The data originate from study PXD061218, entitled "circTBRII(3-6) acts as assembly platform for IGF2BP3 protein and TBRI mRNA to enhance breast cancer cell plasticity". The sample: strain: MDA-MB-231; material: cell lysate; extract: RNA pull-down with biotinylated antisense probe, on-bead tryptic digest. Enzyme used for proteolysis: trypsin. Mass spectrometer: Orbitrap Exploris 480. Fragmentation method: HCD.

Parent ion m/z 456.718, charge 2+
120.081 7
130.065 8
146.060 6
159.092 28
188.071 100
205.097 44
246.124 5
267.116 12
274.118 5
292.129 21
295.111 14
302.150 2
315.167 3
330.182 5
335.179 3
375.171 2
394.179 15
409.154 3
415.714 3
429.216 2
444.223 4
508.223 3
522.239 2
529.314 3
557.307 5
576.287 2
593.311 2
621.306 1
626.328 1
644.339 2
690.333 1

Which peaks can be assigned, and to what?
Imm-F (120.081), Imm-W (159.092), y1 (205.097), a2 (267.116), y2-H2O (274.118), y2 (292.129), b2 (295.111), int. GGLS (315.167), b3-CH4SO (330.182), b3 (394.179), y4-H2O (444.223), b5 (508.223), b6-CH4SO (557.307), a6 (593.311), b6 (621.306), b7-CH4SO (644.339), b7-H2O (690.333)

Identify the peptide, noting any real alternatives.
M(+15.99)FVGGLSW, probability 0.99

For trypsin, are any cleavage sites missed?
It has none.

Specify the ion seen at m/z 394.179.
m/z 394.179 is labelled b3, which refers to the first 3 residues (MFV), charge 1+.

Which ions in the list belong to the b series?
b2, b3, b5 and b6.